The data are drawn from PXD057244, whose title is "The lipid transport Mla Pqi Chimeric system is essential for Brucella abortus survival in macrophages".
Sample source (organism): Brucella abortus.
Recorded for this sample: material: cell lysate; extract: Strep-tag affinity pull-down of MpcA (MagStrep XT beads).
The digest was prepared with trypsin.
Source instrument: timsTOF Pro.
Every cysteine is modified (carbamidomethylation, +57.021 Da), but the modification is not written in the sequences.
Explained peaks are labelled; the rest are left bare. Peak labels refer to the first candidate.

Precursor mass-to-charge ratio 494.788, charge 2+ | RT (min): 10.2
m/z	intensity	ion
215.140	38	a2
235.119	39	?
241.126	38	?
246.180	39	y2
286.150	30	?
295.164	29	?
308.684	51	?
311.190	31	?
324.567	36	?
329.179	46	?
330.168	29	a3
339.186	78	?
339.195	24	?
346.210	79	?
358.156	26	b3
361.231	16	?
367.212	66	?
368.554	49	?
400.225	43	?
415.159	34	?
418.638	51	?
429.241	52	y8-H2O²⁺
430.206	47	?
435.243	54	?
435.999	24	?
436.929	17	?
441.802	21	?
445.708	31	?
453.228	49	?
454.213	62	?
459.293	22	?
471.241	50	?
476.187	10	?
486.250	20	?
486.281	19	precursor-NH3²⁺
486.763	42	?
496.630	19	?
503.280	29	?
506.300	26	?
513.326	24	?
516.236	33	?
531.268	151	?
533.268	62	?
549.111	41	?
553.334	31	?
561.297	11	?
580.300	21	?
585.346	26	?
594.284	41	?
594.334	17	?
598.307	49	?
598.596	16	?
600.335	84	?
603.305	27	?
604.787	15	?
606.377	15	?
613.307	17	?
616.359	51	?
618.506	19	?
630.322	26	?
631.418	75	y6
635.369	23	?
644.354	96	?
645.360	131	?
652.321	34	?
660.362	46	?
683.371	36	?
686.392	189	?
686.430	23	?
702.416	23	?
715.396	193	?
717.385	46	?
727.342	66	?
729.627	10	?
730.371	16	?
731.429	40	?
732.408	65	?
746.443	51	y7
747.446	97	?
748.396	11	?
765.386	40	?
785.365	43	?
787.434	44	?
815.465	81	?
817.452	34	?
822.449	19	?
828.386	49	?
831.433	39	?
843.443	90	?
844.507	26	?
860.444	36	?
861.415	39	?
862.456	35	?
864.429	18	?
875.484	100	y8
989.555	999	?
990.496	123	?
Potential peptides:
#1 LEDGKTVVK	0.90
Modifications: none
Elemental formula: C43H77N11O15
Theoretical neutral mass: 987.5601 Da
Share of listed intensity explained: 8%
Cleavages seen: 4 of 8
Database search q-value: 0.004
From protein: Cell envelope integrity protein EipB (eipB, Q2YRJ0)
Position in protein: 129-137
Looks chimeric with: MRSGVIAQK [z=2] - y3 = 346.21, y4 = 459.29, b5 = 531.27, b6 = 644.35, y7 = 702.42, b7 = 715.40